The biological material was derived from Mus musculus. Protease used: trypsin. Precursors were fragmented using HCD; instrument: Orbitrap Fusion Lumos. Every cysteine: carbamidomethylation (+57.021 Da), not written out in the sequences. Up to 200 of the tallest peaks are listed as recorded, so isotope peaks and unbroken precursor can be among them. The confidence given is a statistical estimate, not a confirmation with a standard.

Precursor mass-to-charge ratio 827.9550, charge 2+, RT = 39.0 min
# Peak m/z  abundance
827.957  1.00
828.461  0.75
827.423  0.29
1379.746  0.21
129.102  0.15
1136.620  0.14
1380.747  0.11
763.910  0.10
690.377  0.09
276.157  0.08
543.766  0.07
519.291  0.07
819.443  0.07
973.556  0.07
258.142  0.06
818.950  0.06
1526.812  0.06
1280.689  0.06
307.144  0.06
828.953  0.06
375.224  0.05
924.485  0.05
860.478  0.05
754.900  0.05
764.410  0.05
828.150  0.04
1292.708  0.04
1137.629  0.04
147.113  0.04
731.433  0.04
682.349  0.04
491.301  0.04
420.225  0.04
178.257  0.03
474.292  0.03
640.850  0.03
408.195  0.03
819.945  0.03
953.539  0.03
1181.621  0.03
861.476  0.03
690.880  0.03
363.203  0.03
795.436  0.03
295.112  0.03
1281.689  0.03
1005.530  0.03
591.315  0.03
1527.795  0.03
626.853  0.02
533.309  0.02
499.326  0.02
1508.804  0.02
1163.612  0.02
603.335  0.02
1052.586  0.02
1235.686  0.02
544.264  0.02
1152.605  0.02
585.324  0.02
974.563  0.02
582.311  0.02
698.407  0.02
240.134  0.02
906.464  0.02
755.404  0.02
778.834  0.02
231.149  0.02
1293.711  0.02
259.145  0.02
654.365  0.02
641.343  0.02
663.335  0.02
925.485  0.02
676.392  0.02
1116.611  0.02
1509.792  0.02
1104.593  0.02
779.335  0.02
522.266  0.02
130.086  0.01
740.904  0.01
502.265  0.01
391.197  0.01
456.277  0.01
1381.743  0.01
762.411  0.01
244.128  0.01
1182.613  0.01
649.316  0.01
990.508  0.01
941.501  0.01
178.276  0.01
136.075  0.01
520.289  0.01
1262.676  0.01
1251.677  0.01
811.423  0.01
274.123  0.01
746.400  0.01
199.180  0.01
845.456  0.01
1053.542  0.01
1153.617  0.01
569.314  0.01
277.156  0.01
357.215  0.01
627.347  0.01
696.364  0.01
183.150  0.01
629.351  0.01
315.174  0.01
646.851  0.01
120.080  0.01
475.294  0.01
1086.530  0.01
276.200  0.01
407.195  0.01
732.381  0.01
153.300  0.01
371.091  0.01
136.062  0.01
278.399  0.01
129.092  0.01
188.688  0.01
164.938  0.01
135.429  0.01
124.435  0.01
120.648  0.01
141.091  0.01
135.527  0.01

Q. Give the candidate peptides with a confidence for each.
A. KFSGVYLEKEVVEK
Reliability: 99%

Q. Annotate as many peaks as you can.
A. 147.11 y1+; 276.16 y2+; 375.22 y3+; 474.29 y4+; 603.34 y5+; 731.43 y6+; 860.48 y7+; 973.56 y8+; 1136.62 y9+; 1235.69 y10+; 1292.71 y11+; 646.85 y11++; 1526.81 y13+; 763.91 y13++; 363.20 b3+; 420.23 b4+; 519.29 b5+; 682.35 b6+; 795.44 b7+; 924.49 b8+; 1052.59 b9+; 1181.62 b10+; 591.32 b10++; 1280.69 b11+; 640.85 b11++; 1379.75 b12+; 690.38 b12++; 1508.80 b13+; 754.90 b13++; 129.10 y1-H2O+; 130.09 y1-NH3+; 258.14 y2-H2O+; 357.22 y3-H2O+; 456.28 y4-H2O+; 585.32 y5-H2O+; 502.27 b5-NH3+; 906.46 b8-H2O+; 1163.61 b10-H2O+; 582.31 b10-H2O++; 1262.68 b11-H2O+; 746.40 b13-NH3++; 491.30 a5+; 654.37 a6+; 818.95 prec-H2O++; 827.96 prec++; 244.13 internal-SGV; 277.16 internal-YL; 391.20 internal-FSGV; 407.20 internal-SGVY; 120.08 imm F; 136.08 imm Y; 259.15 y2-H2O+ isotope; 475.29 y4+ isotope; 690.88 b12++ isotope; 755.40 b13++ isotope; 764.41 y13++ isotope; 828.46 prec++ isotope; 861.48 y7+ isotope; 925.49 b8+ isotope; 974.56 y8+ isotope; 1137.63 y9+ isotope; 1281.69 b11+ isotope; 1293.71 y11+ isotope; 1380.75 b12+ isotope; 1381.74 b12+ 2nd isotope

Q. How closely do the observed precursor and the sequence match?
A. From the calculated m/z, 827.9562, an error of -1.4 ppm follows.

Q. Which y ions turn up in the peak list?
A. y1, y2, y3, y4, y5, y6, y7, y8, y9, y10, y11 and y13.